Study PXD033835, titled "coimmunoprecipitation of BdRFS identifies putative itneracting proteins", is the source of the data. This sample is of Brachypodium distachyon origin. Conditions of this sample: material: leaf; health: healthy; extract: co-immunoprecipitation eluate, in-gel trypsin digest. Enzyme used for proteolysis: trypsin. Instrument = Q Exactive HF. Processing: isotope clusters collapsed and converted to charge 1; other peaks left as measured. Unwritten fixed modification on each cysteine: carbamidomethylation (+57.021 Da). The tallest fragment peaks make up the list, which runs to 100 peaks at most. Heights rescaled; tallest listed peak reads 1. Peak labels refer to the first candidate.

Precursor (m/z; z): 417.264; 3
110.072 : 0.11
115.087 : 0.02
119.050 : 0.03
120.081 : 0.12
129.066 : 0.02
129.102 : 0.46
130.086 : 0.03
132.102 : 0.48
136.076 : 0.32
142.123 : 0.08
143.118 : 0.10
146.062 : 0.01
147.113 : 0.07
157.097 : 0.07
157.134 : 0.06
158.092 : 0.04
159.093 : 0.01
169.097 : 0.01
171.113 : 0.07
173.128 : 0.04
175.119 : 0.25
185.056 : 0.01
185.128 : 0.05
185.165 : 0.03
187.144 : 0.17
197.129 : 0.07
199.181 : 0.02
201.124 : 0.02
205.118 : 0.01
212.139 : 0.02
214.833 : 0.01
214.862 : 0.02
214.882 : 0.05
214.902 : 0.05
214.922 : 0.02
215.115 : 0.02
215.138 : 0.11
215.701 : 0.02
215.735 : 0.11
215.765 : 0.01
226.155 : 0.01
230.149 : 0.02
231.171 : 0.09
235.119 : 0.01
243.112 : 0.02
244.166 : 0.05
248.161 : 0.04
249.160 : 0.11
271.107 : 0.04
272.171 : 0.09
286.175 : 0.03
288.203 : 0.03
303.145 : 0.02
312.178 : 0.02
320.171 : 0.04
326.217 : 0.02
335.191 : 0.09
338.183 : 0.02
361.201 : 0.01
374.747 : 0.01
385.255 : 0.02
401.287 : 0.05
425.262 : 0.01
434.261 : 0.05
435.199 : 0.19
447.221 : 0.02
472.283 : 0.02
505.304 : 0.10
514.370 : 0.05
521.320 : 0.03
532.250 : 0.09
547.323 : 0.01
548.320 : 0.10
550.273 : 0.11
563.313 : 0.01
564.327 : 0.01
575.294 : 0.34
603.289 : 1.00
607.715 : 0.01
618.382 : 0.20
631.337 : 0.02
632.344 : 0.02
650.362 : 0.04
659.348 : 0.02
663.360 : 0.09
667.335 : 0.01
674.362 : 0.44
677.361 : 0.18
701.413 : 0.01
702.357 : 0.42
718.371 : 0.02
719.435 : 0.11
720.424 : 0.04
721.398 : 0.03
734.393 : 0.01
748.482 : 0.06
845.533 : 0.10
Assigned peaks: 175.12 = y1 +R, 288.20 = y2 +L, 401.29 = y3 +I, 514.37 = y4 +I, 326.22 = y5^2 +H, 748.48 = y6 +P, 374.75 = y6^2, 845.53 = y7 +P, 158.09 = y1-17, 249.16 = a2, 110.07 = imm(H), 136.08 = imm(Y)
Plausible peptides:
#1 YIKPPHIILR (90%)
Modified residues: none
Intensity explained: 14%
Bond coverage: 7 of 9
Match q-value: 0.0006
Organism: Brachypodium distachyon
Order not fixed by the main ion series: Y1-K3